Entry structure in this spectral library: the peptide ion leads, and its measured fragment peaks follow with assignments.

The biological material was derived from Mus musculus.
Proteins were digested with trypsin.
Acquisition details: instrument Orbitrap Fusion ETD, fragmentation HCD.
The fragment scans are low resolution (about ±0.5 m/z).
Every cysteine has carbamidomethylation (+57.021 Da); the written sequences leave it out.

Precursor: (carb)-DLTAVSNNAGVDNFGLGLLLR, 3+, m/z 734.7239
- 120.3 | 20 "imm. F"
- 129.1 | 26
- 130.1 | 18
- 136.1 | 31
- 143.1 | 31
- 147.1 | 16
- 157.0 | 18
- 159.0 | 33 "b1"
- 175.1 | 39 "y1"
- 185.1 | 20
- 187.1 | 17 "b3^2"
- 199.1 | 16
- 201.2 | 27 "y3^2"
- 215.1 | 20
- 226.2 | 16
- 242.1 | 16
- 243.1 | 17
- 258.1 | 16
- 272.0 | 42 "b2"
- 288.3 | 24 "y2"
- 327.1 | 17
- 341.2 | 17
- 355.2 | 100 "b3-18"
- 356.1 | 19 "b3-18 M+1"
- 359.2 | 20
- 373.2 | 32 "b3"
- 387.2 | 17
- 401.3 | 32 "y3"
- 426.2 | 80 "b4-18"
- 427.2 | 24 "b4-18 M+1"
- 444.3 | 34 "b4"
- 498.3 | 17
- 501.3 | 18
- 543.4 | 23 "b5"
- 571.5 | 70 "y5"
- 572.5 | 21 "y5 M+1"
- 614.5 | 22
- 684.5 | 20 "y6"
- 717.4 | 20
- 741.6 | 86 "y7"
- 742.6 | 39 "y7 M+1"
- 753.3 | 17
- 774.5 | 18
- 778.6 | 18
- 813.3 | 22
- 835.5 | 22
- 836.7 | 20
- 838.6 | 20
- 871.6 | 16
- 888.5 | 20 "y8"
- 889.5 | 21
- 906.4 | 33
- 907.4 | 20
- 944.4 | 16
- 946.5 | 44
- 1002.7 | 31 "y9"
- 1060.5 | 22
- 1117.7 | 51 "y10"
- 1118.7 | 33 "y10 M+1"
- 1130.5 | 21
- 1147.5 | 57
- 1148.5 | 17
- 1273.8 | 36 "y12"
- 1274.7 | 26 "y12 M+1"
Confidence: 0.90

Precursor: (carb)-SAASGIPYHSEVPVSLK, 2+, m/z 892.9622
- 129.0 | 12
- 130.1 | 5
- 136.1 | 4 "imm. Y"
- 147.1 | 13 "y1"
- 184.1 | 15 "b2-18"
- 202.1 | 11 "b2"
- 260.2 | 7 "y2"
- 273.1 | 44 "b3"
- 284.2 | 5
- 342.2 | 10 "b4-18"
- 347.3 | 16 "y3"
- 348.2 | 4
- 356.2 | 5
- 360.2 | 10 "b4"
- 374.3 | 6
- 382.2 | 5
- 398.3 | 13
- 399.2 | 81 "b5-18"
- 400.2 | 11 "b5-18 M+1"
- 417.2 | 22 "b5"
- 470.4 | 4
- 485.4 | 4
- 489.3 | 4 "y9-18^2"
- 498.3 | 13 "y9^2"
- 530.4 | 10 "b6"
- 543.4 | 47 "y5"
- 544.4 | 6 "y5 M+1"
- 584.9 | 5
- 614.3 | 10
- 619.5 | 8
- 628.6 | 60 "y11^2"
- 642.5 | 9 "y6"
- 660.4 | 4
- 685.3 | 8
- 695.4 | 4
- 713.4 | 26 "y13^2"
- 714.4 | 7
- 735.5 | 9
- 757.0 | 6 "y14^2"
- 771.6 | 5 "y7"
- 792.5 | 7 "y15^2"
- 828.0 | 5 "y16^2"
- 858.6 | 18 "y8"
- 859.5 | 9 "y8 M+1"
- 871.7 | 26
- 872.5 | 4
- 883.3 | 7
- 884.4 | 10
- 885.3 | 4
- 909.5 | 7 "b9-18"
- 927.5 | 4 "b9"
- 995.6 | 14 "y9"
- 996.6 | 8 "y9 M+1"
- 1091.8 | 6
- 1109.7 | 5
- 1143.5 | 6 "b11"
- 1158.7 | 6 "y10"
- 1199.6 | 5
- 1242.6 | 13 "b12"
- 1243.6 | 5 "b12 M+1"
- 1255.7 | 100 "y11"
- 1256.7 | 45 "y11 M+1"
- 1257.8 | 7
- 1425.9 | 5 "y13"
Confidence: 0.90